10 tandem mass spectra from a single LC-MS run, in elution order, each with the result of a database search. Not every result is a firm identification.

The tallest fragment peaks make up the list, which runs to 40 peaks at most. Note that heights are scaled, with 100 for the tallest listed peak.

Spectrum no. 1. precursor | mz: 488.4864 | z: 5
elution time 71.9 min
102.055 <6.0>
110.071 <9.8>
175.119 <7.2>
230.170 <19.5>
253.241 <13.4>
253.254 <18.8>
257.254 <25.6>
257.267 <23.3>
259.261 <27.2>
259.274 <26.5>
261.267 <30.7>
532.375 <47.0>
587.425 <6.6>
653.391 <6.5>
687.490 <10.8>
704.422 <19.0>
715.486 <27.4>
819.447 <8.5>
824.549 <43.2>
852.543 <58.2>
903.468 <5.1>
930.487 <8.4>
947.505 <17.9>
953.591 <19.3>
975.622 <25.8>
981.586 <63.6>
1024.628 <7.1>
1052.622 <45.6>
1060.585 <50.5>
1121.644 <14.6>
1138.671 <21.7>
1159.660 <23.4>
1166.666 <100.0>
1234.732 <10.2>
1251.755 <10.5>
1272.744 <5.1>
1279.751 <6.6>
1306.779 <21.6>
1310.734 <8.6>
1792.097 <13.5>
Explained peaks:
- 175.12: y1+
- 532.38: y2+
- 704.42: y4+
- 819.45: y5+
- 947.51: y6+
- 1060.59: y7+
- 1159.66: y8+
- 1272.74: y9+
- 587.43: b1+
- 715.49: b2+
- 852.54: b3+
- 981.59: b4+
- 1052.62: b5+
- 1166.67: b6+
- 1279.75: b7+
- 930.49: y6-NH3+
- 687.49: a2+
- 824.55: a3+
- 953.59: a4+
- 1024.63: a5+
- 1138.67: a6+
- 1251.76: a7+
- 102.06: imm E
- 110.07: imm H
- 230.17: cleaved tag
Best match: (+229.16)-K(+229.16)QHEANIVLQN(+0.98)GDK(+229.16)R (prob. 99%)

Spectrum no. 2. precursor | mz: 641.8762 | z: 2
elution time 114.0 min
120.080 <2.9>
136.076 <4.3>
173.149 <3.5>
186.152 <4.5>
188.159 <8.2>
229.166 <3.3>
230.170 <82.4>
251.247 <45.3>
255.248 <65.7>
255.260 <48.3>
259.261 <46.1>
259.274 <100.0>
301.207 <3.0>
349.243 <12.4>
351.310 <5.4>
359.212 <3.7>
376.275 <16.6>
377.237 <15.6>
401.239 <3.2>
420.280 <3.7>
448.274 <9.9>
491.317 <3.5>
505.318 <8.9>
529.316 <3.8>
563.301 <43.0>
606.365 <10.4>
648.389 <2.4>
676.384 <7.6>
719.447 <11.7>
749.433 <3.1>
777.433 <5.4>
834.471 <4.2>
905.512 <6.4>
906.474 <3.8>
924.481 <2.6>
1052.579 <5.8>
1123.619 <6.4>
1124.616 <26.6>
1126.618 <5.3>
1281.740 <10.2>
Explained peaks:
- 376.28: y1+
- 505.32: y2+
- 606.37: y3+
- 719.45: y4+
- 834.47: y5+
- 905.51: y6+
- 377.24: b1+
- 448.27: b2+
- 563.30: b3+
- 676.38: b4+
- 777.43: b5+
- 906.47: b6+
- 349.24: a1+
- 420.28: a2+
- 648.39: a4+
- 749.43: a5+
- 1281.74: parent+
- 120.08: imm F
- 230.17: cleaved tag
Best match: (+229.16)-FADLTEK(+229.16) selected as M+1 (prob. 99%)

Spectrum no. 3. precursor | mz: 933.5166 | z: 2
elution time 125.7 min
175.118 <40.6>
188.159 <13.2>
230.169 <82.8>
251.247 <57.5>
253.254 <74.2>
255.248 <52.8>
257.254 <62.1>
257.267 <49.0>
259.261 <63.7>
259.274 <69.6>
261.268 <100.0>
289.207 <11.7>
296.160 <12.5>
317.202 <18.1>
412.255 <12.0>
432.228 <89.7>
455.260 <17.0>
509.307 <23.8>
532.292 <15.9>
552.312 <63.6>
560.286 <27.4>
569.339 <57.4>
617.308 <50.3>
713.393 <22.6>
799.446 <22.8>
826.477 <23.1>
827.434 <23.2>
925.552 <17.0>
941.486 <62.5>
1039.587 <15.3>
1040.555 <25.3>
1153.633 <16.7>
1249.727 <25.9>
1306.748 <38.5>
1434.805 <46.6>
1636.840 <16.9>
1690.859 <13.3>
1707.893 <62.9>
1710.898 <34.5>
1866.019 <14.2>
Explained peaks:
- 175.12: y1+
- 569.34: y5+
- 713.39: y7+
- 826.48: y8+
- 925.55: y9+
- 1039.59: y10+
- 1249.73: y12+
- 1306.75: y13+
- 1434.81: y14+
- 317.20: b1+
- 432.23: b2+
- 560.29: b3+
- 617.31: b4+
- 941.49: b7+
- 1040.56: b8+
- 1153.63: b9+
- 455.26: y4-NH3+
- 552.31: y5-NH3+
- 289.21: a1+
- 532.29: a3+
- 1866.02: parent+
- 296.16: PPT internal
- 230.17: cleaved tag
Best match: (+229.16)-SN(+0.98)QGPLNVLGSPPTVR (prob. 99%)

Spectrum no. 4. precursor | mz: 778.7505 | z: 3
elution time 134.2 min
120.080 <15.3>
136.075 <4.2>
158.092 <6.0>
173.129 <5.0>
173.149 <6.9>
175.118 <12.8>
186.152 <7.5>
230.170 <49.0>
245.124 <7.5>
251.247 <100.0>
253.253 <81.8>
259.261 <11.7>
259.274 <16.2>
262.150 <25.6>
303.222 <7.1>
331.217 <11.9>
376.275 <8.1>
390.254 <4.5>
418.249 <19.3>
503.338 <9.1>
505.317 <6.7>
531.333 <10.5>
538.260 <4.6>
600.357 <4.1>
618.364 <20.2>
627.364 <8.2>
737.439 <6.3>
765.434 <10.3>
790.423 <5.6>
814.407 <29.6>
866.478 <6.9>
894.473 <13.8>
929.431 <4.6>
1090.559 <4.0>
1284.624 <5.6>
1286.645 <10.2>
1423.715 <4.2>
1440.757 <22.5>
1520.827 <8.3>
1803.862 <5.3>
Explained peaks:
- 175.12: y1+
- 262.15: y2+
- 538.26: y4+
- 814.41: y6+
- 929.43: y7+
- 1440.76: y10+
- 331.22: b1+
- 418.25: b2+
- 531.33: b3+
- 618.36: b4+
- 765.43: b5+
- 894.47: b6+
- 1520.83: b10+
- 158.09: y1-NH3+
- 245.12: y2-NH3+
- 600.36: b4-H2O+
- 303.22: a1+
- 390.25: a2+
- 503.34: a3+
- 737.44: a5+
- 866.48: a6+
- 627.36: PGK(+229.16)D internal
- 790.42: PGK(+229.16)DY internal
- 120.08: imm F
- 136.08: imm Y
- 230.17: cleaved tag
Best match: (+229.16)-TSISFEPGK(+229.16)DYLFESR (prob. 75%)

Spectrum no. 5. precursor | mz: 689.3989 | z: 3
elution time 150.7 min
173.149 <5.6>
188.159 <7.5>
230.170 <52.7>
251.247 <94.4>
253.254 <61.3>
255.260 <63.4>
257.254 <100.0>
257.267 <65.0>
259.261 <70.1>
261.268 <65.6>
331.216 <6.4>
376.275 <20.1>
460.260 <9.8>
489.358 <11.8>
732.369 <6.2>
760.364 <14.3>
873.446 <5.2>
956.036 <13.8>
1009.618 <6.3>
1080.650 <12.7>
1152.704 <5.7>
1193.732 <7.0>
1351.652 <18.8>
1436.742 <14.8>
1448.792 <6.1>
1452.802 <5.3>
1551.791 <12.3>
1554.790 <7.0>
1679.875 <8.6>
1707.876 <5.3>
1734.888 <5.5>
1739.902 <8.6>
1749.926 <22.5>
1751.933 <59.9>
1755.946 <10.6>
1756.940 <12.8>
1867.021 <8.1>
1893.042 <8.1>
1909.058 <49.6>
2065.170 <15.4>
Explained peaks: nothing assigned
Best match: no confident match

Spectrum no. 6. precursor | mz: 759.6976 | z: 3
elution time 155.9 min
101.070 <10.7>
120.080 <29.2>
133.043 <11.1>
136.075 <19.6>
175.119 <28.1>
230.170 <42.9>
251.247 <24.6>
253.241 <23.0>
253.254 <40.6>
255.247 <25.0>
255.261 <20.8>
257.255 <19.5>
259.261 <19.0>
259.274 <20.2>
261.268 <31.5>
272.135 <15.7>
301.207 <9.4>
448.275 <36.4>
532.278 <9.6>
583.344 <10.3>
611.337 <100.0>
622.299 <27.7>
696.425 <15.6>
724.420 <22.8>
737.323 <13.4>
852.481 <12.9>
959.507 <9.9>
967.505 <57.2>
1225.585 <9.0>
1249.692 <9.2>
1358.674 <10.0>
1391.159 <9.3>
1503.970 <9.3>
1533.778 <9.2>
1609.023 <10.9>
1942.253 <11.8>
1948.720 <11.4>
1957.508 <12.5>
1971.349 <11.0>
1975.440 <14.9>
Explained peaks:
- 175.12: y1+
- 622.30: y5+
- 737.32: y6+
- 301.21: b1+
- 448.28: b2+
- 611.34: b3+
- 724.42: b4+
- 852.48: b5+
- 967.51: b6+
- 272.14: y2-NH3+
- 583.34: a3+
- 696.43: a4+
- 101.07: imm Q
- 120.08: imm F
- 133.04: imm C(cam)
- 136.08: imm Y
- 230.17: cleaved tag
Best match: (+229.16)-AFYLQDIC(+57.02)NSVDTTMNR (prob. 99%)

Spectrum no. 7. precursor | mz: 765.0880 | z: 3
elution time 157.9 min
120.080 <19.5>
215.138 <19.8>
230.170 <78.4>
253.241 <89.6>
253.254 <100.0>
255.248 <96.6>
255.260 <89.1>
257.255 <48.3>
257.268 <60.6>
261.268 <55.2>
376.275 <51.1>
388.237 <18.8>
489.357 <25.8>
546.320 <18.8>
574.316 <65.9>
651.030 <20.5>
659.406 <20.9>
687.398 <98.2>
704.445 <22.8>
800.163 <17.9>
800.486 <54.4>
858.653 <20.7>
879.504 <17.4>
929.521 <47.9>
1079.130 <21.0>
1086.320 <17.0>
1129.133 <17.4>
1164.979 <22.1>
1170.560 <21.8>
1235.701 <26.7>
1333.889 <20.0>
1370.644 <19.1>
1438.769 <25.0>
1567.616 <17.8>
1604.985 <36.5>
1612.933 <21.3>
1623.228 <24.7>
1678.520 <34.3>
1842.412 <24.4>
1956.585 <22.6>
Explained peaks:
- 376.28: y1+
- 489.36: y2+
- 704.45: y4+
- 388.24: b2+
- 574.32: b3+
- 687.40: b4+
- 800.49: b5+
- 929.52: b6+
- 546.32: a3+
- 659.41: a4+
- 230.17: cleaved tag
Best match: (+229.16)-GTWILEIEN(+0.98)GASSSQLK(+229.16) selected as M+1 (prob. 90%)

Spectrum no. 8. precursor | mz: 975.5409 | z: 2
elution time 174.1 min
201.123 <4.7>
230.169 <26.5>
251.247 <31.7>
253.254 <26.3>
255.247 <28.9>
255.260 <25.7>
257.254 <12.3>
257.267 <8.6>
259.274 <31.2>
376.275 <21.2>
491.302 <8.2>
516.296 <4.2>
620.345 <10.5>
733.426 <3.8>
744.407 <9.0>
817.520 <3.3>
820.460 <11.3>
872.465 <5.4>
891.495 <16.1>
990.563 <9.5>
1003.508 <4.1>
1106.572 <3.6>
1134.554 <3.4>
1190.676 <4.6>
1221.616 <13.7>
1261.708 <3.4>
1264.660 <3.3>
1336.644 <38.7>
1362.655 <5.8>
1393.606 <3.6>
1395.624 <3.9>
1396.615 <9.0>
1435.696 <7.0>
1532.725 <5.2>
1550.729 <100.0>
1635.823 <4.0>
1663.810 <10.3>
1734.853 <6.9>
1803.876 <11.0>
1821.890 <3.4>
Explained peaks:
- 376.28: y1+
- 516.30: b3+
- 744.41: b5+
- 872.47: b6+
- 1003.51: b7+
- 1134.55: b8+
- 1362.66: b10+
- 230.17: cleaved tag
Best match: (+229.16)-GTQLN(+0.98)QMMIDVLK(+229.16) (prob. 85%)

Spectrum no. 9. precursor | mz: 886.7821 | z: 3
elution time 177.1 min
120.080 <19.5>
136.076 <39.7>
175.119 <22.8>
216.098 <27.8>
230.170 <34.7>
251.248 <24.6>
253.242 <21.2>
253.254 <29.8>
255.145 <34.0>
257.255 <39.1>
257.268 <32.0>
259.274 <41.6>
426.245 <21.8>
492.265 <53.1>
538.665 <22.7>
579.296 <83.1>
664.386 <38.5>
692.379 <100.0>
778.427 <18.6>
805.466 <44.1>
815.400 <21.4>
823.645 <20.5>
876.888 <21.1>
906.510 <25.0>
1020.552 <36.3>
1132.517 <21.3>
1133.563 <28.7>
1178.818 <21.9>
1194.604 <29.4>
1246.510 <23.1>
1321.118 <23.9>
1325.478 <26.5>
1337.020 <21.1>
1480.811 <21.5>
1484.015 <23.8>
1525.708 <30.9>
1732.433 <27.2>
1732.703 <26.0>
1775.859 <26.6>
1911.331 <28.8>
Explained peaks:
- 175.12: y1+
- 1133.56: y11+
- 1525.71: y15+
- 492.27: b2+
- 579.30: b3+
- 692.38: b4+
- 805.47: b5+
- 906.51: b6+
- 1020.55: b7+
- 255.15: y2-NH3+
- 426.25: y4-H2O+
- 664.39: a4+
- 216.10: TN internal
- 120.08: imm F
- 136.08: imm Y
- 230.17: cleaved tag
Best match: (+229.16)-FDSILTNIGN(+0.98)GYNANSGVFTAPR (prob. 90%)

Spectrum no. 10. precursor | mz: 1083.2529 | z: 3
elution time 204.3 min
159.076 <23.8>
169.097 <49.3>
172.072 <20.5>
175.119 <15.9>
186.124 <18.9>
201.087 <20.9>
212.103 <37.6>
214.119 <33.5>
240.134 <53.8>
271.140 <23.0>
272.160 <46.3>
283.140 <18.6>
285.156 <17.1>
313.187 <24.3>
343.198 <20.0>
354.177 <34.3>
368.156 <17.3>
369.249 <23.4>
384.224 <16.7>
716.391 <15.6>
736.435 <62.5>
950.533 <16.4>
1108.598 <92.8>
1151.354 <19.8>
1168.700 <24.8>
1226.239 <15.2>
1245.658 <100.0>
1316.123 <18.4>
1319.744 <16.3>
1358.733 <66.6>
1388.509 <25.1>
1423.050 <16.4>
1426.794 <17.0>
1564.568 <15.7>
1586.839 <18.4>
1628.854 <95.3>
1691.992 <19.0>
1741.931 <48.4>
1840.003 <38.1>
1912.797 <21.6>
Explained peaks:
- 175.12: y1+
- 736.44: y6+
- 950.53: y8+
- 1108.60: y10+
- 1245.66: y11+
- 1358.73: y12+
- 159.08: b2+
- 272.16: b3+
- 343.20: b4+
- 169.10: PA internal
- 172.07: GN internal
- 186.12: NV-CO internal
- 201.09: AE internal
- 212.10: NP internal
- 214.12: NV internal
- 240.13: PAA internal
- 271.14: GNV internal
- 283.14: NPA internal
- 285.16: IGN internal
- 313.19: VGGV internal
- 354.18: NPAA internal
- 369.25: GVVI internal
- 384.22: VIGN internal
Best match: SALAEGNVNPAAVGGVVIGNVLHSAVDTIYIAR (prob. 90%)

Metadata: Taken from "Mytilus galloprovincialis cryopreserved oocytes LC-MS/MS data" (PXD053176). Origin (species): Mytilus galloprovincialis. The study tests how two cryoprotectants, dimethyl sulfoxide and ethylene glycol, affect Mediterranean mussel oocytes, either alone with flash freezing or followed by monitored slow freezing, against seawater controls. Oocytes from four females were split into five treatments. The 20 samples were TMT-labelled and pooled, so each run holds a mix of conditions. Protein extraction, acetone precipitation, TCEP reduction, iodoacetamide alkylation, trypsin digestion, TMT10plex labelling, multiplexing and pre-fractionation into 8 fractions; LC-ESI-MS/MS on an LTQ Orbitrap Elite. Conditions of this sample: material: oocytes; multiplexed conditions: seawater control, DMSO 1.5 M, ethylene glycol 1.5 M, each cryoprotectant with flash freezing or monitored slow freezing; fraction: 5. Proteins were cut into peptides with trypsin. Mass spectrometer used: LTQ Orbitrap Elite.